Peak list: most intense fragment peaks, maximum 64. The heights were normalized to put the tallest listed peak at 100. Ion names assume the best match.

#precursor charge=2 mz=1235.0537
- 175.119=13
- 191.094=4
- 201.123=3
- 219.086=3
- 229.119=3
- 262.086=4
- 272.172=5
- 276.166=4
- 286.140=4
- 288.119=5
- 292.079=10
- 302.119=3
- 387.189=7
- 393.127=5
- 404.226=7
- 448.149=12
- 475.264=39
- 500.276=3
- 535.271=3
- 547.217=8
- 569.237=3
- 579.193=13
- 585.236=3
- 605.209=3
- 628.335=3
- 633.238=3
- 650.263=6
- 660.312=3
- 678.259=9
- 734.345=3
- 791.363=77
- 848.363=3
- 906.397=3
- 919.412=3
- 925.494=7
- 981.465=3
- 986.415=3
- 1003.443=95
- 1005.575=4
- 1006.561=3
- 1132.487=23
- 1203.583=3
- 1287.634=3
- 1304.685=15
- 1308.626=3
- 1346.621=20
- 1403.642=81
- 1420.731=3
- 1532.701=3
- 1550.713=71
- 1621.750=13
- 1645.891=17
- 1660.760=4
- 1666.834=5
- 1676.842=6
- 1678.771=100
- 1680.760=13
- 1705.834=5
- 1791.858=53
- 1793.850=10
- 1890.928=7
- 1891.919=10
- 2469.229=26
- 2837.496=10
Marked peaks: {"175.119": "y1 +R", "276.166": "y2 +T", "404.226": "y4 +GA", "475.264": "y5 +A", "734.345": "y8 +GSD", "791.363": "y9 +G", "906.397": "y10 +D", "1003.443": "y11 +P", "1132.487": "y12 +E", "1346.621": "y14 +LT", "1403.642": "y15 +G", "1550.713": "y16 +F", "1621.750": "y17 +A", "1791.858": "y19 +LG", "1890.928": "y20 +V", "292.079": "b2 +MC(+57.02)", "393.127": "b3 +T", "579.193": "b5 +GE", "678.259": "b6 +V", "848.363": "b8 +LG", "919.412": "b9 +A", "986.415": "y11-NH3", "1532.701": "y16-H2O", "650.263": "a6", "201.123": "internal EV-CO", "229.119": "internal EV", "262.086": "internal C(+57.02)T", "286.140": "internal GEV", "288.119": "internal TGE", "387.189": "internal TGEV", "448.149": "internal C(+57.02)TGE", "1891.919": "y20 isotope"}
Best hit: MC(+57.02)TGEVLGAFGLTEPDGGSDAGATR 99%
PTMs: carbamidomethylation on C2 | Matched intensity: 68% | Taxon: Streptomyces rimosus | Measured neutral mass: 2468.093 Da | Stretches of unproven order: M1-C2, G4-E5, L7-G8, L12-T13, G18-D20, G22-A23

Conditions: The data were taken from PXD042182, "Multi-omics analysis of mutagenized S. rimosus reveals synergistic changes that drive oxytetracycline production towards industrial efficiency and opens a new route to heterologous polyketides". Organism(s): Streptomyces rimosus subsp. rimosus. Experimental condition: material: cells. Proteins were proteolysed with trypsin. Analysis was carried out on Q Exactive HF. Fragment m/z values are singly charged equivalents where a charge could be assigned, and as recorded otherwise.